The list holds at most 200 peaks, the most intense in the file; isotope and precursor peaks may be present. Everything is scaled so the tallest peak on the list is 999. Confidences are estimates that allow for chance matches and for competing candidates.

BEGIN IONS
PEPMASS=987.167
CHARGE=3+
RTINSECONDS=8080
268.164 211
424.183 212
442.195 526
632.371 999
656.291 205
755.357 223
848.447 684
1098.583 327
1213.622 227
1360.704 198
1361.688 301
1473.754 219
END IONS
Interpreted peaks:
632.37 y6
848.45 y8
442.20 int PAGTD
1098.58 y10
1213.62 y11
755.36 b8
1473.75 y13
268.16 b3
1360.70 y12
Possible peptides:
1. VPAGTDVDFGALTNQLFDHLTDSGVTLR (90%)
Mods: none
Calculated monoisotopic mass: 2958.4723 Da
Explained intensity: 83%
Bonds covered: 8 of 27
Source protein: Probable malate:quinone oxidoreductase (mqo, A0A4Y4B1B1)

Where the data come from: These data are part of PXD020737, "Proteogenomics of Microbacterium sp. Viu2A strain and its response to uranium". The sample analysed here came from Microbacterium sp. Conditions of this sample: strain: Viu2A. Proteins were digested with trypsin. Recorded on Q Exactive HF.